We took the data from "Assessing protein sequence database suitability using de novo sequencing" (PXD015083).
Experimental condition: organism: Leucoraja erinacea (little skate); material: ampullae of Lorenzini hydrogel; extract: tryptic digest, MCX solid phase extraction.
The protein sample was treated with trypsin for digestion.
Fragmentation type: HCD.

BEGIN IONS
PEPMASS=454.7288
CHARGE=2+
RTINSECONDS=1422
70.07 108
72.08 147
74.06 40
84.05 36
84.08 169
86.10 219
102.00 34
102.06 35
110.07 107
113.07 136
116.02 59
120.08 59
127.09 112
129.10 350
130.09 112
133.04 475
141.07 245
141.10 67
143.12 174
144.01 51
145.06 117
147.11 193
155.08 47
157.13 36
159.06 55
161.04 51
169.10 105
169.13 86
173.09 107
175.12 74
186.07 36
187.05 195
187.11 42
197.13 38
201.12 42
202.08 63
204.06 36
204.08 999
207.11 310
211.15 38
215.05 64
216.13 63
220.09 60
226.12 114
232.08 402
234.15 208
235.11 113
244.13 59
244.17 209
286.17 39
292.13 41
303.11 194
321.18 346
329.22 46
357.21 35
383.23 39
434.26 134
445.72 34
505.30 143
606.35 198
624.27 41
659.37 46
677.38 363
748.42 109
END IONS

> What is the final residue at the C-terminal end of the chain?
Lysine, symbol K.

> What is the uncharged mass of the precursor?
That works out to 907.443 Da: (m/z − 1.00728) × 2.

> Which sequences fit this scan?
  C[+57.0215]AATALSSK (high, 99%)

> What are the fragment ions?
T immonium 74.06, K-NH3 immonium 84.08, L/I immonium 86.10, y1-H2O 129.10, y1-NH3 130.09, a1 133.04, y1 147.11, int AT-H2O 155.08, int AT 173.09, int LS 201.12, a2 204.08, y2-H2O 216.13, int AAT-H2O 226.12, b2 232.08, y2 234.15, int AAT 244.13, int TAL 286.17, b3 303.11, y3 321.18, int ATAL 357.21, y4 434.26, precursor-H2O++ 445.72, y5 505.30, y6 606.35, y7-H2O 659.37, y7 677.38, y8 748.42

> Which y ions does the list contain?
y1, y2, y3, y4, y5, y6, y7 and y8.

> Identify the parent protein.
CCT-eta (LOC103516832, A0A3Q0JE11, Diaphorina citri), residues 114 to 122.